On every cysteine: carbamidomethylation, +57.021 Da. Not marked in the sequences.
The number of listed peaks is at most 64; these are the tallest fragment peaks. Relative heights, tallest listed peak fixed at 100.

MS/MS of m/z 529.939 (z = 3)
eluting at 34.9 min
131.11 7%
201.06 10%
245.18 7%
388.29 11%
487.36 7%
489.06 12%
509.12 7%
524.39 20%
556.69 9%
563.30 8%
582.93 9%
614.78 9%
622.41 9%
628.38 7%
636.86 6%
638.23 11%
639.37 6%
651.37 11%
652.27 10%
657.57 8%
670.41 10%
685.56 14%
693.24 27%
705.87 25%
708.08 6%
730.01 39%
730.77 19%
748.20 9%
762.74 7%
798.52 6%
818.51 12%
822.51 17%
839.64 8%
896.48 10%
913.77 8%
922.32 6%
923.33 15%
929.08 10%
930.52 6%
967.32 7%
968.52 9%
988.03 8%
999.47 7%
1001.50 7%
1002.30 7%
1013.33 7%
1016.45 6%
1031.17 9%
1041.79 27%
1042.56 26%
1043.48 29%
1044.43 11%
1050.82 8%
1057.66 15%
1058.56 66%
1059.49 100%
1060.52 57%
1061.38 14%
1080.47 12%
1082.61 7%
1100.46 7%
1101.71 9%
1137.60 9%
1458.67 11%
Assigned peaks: 638.23 (y5) | 636.86 (y10(2+)) | 245.18 (z2 +NK) | 509.12 (z4 +TY) | 693.24 (z6 +AI) | 1100.46 (z9 +YDE) | 685.56 (z11(2+) +LR) | 582.93 (b10(2+)) | 652.27 (c5) | 896.48 (c7 +DE) | 967.32 (c8 +A) | 1080.47 (c9 +I) | 1458.67 (c12 +TYN) | 730.01 (c12(2+)) | 524.39 (precursor-17(3+))
Ranking:
* TTLRYDEAITYNK (99%)
Share of listed intensity explained: 21% | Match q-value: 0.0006 | Residues whose order the peaks leave open: D6-E7

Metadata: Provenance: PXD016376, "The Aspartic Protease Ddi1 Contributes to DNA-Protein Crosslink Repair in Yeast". Sample species: Saccharomyces cerevisiae. Conditions of this sample: material: chromatin fraction. The proteins had been digested by trypsin. Peptides were fragmented with EThcD and the spectra were recorded on Orbitrap Fusion. Fragment tolerance: 0.5 m/z.